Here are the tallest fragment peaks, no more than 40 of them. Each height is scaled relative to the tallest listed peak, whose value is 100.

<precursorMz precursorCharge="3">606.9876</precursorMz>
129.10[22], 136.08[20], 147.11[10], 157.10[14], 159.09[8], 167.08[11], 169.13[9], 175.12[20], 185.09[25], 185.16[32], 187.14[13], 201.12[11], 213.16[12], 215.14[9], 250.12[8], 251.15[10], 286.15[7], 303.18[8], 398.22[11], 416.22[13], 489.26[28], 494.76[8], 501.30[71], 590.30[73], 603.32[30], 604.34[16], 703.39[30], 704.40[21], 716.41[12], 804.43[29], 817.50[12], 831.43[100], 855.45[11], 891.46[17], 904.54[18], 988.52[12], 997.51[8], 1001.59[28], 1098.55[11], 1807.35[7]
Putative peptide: FARLDIDPSTITWQR 0.99
Mods: none
Chemical formula: C82H127N23O24
Monoisotopic mass: 1817.9424 Da
Precursor error: -0.8 ppm
Share of listed intensity explained: 60%
Bond coverage: 10 of 14
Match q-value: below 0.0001
From protein: Monofunctional C1-tetrahydrofolate synthase, mitochondrial (MTHFD1L, Q6UB35)
Location: 561-575
Protein's organism: Homo sapiens
Measured neutral mass: 1817.941 Da
Residues whose order the peaks leave open: F1-D5
Fragment ions:
157.10: int(PS-CO)
159.09: immonium W
167.08: int(PS-H2O)
175.12: y1
185.09: int(PS)
187.14: int(TI-CO)
215.14: int(TI)
286.15: y2-NH3
303.18: y2
416.22: b7++
489.26: y3
494.76: y8++
590.30: y4
603.32: b5
703.39: y5
716.41: b6
804.43: y6
831.43: b7
891.46: y7
988.52: y8
997.51: b9-H2O
1098.55: b10-H2O

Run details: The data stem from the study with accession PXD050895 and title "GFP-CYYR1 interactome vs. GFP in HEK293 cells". Organism: Homo sapiens. The study asks which proteins interact with the previously uncharacterised protein CYYR1. HEK293 cells were transfected with GFP-CYYR1 or GFP alone, and lysates were purified on GFP-Trap resin and compared by label-free quantitative proteomics, with five biological replicates per condition. Sample details: strain: HEK293; material: cell lysate; extract: GFP-Trap affinity pull-down. Enzyme: trypsin. The spectra come from Q Exactive HF-X, and fragmentation was by HCD.